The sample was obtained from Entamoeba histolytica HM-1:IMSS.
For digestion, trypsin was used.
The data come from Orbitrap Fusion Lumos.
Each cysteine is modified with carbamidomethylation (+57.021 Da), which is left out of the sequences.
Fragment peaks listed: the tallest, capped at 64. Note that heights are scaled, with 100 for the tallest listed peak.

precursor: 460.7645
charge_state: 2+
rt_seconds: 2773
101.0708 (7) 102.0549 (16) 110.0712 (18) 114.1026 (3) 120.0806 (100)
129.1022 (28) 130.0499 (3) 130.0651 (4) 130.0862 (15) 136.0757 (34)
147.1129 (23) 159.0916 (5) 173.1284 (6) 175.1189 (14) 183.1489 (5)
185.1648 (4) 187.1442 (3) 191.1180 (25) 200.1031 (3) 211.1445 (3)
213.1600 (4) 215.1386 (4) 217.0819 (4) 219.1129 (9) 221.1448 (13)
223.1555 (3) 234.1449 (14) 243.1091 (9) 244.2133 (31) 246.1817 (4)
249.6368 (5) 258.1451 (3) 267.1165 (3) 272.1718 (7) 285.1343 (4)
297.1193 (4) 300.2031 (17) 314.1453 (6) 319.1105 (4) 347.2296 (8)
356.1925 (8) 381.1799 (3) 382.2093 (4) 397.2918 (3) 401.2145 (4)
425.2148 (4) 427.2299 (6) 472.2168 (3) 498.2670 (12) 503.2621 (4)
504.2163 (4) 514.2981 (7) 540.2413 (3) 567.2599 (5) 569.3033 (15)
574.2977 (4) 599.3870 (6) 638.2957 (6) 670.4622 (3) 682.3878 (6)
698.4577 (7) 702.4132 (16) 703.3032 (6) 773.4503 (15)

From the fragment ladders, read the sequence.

Taking the precursor at m/z 460.7645 with its charge of 2+, we get a neutral mass of 919.514 Da.

With water plus a proton (19.018) as the starting point, the y ladder from the C-terminus reads:
y1 147.1129: +128.0951 = K
y2 234.1449: +87.0320 = S
y3 347.2296: +113.0847 = L/I
y(n) 702.4132: +355.1836 = a gap (residues unknown)
y(n) 773.4503: +71.0371 = A
What is left from the last y ion to MH+: 147.07 = F

b-ion ladder, read starting at the N-terminus, from a single proton (1.007):
b2 219.1129: +218.1056 = possibly A + F
b(n) 574.2977: +355.1848 = a gap (residues unknown)
Last b -> MH+ - H2O (whole peptide): 328.21 = a gap (residues unknown)

Reading, N- to C-terminus: FA<355.1848>LSK (unresolved stretches are given as masses). Read L as L or I.

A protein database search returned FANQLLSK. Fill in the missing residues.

355.1848: NQL, 355.186 by calculation
The peptide's calculated mass is 919.513 Da.

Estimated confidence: near certain
Peak annotations: imm F 120.0806, y1-H2O 129.1022, a2 191.1180, y1 147.1129, y6 702.4132, y7 773.4503, y1-NH3 130.0862, y2 234.1449, b2 219.1129, int NQL 356.1925, y3 347.2296, imm Q 101.0708, int ANQ 314.1453, int ANQL 427.2299, b5 574.2977